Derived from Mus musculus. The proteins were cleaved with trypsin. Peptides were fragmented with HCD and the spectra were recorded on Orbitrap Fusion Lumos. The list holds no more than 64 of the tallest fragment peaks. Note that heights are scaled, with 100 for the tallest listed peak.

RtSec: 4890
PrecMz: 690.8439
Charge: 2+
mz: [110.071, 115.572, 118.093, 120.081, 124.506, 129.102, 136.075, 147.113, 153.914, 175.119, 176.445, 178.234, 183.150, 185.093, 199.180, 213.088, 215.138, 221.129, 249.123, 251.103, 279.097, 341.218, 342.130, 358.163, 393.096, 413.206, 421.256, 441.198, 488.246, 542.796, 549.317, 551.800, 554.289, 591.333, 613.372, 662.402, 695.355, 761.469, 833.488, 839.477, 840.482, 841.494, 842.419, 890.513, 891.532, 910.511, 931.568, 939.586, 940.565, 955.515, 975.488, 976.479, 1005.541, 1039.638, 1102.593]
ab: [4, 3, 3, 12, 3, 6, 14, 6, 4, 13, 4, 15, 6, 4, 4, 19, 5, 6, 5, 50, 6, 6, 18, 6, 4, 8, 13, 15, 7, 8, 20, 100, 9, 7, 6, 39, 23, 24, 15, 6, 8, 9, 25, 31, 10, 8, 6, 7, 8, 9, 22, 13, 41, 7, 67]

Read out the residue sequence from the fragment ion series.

Precursor m/z 690.8439, charge 2+, neutral mass 1379.673 Da.

y ladder (C-terminus first), start = water + proton (19.018):
y1 175.119: +156.101 = R
y3 421.256: +246.137 = a gap (could be F + V, in either order)
y4 549.317: +128.061 = Q
y5 662.402: +113.085 = L/I
y6 761.469: +99.067 = V
y7 890.513: +129.044 = E
y8 1005.541: +115.028 = D
y9 1102.593: +97.052 = P
MH+ - last y ion: 278.09 = a gap (could be D + Y, or M + M(+15.99), in either order)

Sequence with mass gaps: {278.09}PDEVLQ{246.137}R. Each L may be isoleucine.

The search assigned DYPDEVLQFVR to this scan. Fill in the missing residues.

278.09: DY, 278.090 by calculation
246.137: FV, 246.137 by calculation
Its calculated mass is 1379.672 Da, and the precursor gives 1379.673.

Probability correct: 0.99
Labelled peaks: 551.80 -> y9++, 1102.59 -> y9+, 251.10 -> a2+, 1005.54 -> y8+, 662.40 -> y5+, 890.51 -> y7+, 761.47 -> y6+, 549.32 -> y4+, 213.09 -> PD internal, 342.13 -> PDE internal, 441.20 -> PDEV internal, 136.08 -> immonium Y, 175.12 -> y1+, 421.26 -> y3+, 120.08 -> immonium F, 542.80 -> y9-H2O++, 279.10 -> b2+, 341.22 -> VLQ internal, 185.09 -> PD-CO internal